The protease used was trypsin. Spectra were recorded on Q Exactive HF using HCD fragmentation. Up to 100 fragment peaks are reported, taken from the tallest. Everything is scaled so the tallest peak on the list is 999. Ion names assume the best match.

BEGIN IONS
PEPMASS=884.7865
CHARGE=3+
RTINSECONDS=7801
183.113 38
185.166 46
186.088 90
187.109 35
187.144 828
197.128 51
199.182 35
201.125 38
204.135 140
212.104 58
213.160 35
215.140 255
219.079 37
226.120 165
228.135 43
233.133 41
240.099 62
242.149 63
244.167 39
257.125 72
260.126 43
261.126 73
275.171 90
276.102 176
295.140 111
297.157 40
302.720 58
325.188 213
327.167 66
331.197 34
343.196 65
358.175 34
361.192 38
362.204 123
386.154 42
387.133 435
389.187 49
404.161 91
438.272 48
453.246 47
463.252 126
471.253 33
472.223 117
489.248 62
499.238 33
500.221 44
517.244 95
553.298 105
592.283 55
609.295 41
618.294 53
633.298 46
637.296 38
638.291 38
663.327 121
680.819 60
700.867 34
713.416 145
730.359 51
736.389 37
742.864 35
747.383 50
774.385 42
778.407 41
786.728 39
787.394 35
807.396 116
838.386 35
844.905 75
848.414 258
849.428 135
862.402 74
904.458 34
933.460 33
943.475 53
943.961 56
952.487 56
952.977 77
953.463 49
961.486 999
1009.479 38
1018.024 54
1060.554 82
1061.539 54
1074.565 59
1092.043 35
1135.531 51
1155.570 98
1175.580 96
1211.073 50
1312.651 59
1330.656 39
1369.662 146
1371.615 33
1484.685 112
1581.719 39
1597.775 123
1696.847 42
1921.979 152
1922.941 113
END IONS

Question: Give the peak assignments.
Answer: 961.49 [y10]; 187.14 [a2]; 848.41 [y9]; 215.14 [b2]; 325.19 [b3-H2O]; 276.10 [int(GAM[Oxidation])]; 226.12 [int(PQ)]; 1921.98 [y19]; 1369.66 [y14]; 204.14 [y2]; 463.25 [y5]; 362.20 [y4]; 1597.78 [y16]; 663.33 [y7]; 1484.69 [y15]; 553.30 [int(PQVLD)]; 1155.57 [y23^2+]; 1175.58 [y12]; 404.16 [int(QGAM[Oxidation])]; 186.09 [int(QG)]; 275.17 [y3]; 1060.55 [y11]; 952.98 [y19-NH3^2+]; 261.13 [int(M[Oxidation]I)]; 257.13 [int(QGA)]; 343.20 [b3]; 242.15 [int(IQ)]; 1312.65 [y13]; 952.49 [y19-H2O^2+]; 592.28 [y6]; 1018.02 [y20^2+]; 618.29 [b6]; 943.48 [y10-H2O]; 197.13 [b2-H2O]; 730.36 [b14-H2O^2+]; 1211.07 [y24-NH3^2+]; 389.19 [int(GAM[Oxidation]I)]; 438.27 [int(IPQV)]; 453.25 [b5-H2O]; 185.17 [int(VL-CO)]; 228.14 [int(QV)]; 260.13 [int(TSA)]; 1696.85 [y17]; 233.13 [int(M[Oxidation]I-CO)]; 219.08 [int(AM[Oxidation])]; 187.11 [y2-NH3]; 213.16 [int(VL)]; 742.86 [y15^2+]; 904.46 [y18-NH3^2+]; 471.25 [b5]

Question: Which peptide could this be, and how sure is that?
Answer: TIQGAM[Oxidation]IPQVLDGHDVLGQAETSAGK
Confidence in the match: 99%

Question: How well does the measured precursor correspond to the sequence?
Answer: We calculate m/z 884.7814, so the error is +5.7 ppm.

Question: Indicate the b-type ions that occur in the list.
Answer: b2, b3, b5 and b6.

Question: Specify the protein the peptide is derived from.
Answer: DEAD-box ATP-dependent RNA helicase rde-12 (rde-12, P90897, Caenorhabditis elegans), residues 405 to 430.